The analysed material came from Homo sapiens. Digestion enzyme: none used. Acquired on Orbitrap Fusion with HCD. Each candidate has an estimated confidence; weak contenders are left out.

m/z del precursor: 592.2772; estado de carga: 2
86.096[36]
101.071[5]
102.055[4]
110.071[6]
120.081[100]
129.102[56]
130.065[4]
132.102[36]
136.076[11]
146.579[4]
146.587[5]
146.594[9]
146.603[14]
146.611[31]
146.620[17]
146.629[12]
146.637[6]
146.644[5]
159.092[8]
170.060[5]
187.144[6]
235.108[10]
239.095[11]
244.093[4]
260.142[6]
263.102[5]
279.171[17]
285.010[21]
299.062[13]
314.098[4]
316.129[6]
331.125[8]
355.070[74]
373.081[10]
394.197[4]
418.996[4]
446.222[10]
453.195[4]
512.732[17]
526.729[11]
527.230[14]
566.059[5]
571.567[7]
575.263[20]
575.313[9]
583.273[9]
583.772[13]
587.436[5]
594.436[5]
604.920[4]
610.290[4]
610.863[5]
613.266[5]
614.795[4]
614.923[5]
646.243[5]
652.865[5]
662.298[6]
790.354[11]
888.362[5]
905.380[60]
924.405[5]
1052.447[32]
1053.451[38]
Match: KMWESQDFL
Est. probability: 99%
PTMs: none
Elemental formula: C54H78N12O16S
Theoretical neutral mass: 1182.5379 Da
Precursor mass error: +1.6 ppm
Matched intensity: 53%
Cleavages seen: 7 of 8
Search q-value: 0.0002
From protein: Uncharacterized protein C20orf96 (C20orf96, Q9NUD7)
Position in protein: 288-296
Protein's organism: Homo sapiens
Order not shown by the fragments: K1-M2
What each peak is:
| m/z | ion |
|---|---|
| 132.102 | y1 |
| 279.171 | y2 |
| 394.197 | y3 |
| 924.405 | y7 |
| 260.142 | b2 |
| 446.222 | b3 |
| 575.263 | b4 |
| 662.298 | b5 |
| 790.354 | b6 |
| 905.380 | b7 |
| 453.195 | b7^2 |
| 1052.447 | b8 |
| 526.729 | b8^2 |
| 888.362 | b7-17 |
| 583.273 | prec-18^2 |
| 235.108 | internal DF-28 |
| 244.093 | internal QD |
| 263.102 | internal DF |
| 316.129 | internal WE |
| 331.125 | internal SQD |
| 86.096 | L/I immonium |
| 101.071 | Q immonium |
| 102.055 | E immonium |
| 120.081 | F immonium |
| 159.092 | W immonium |
| 527.230 | b8^2 M+1 |
| 1053.451 | b8 M+1 |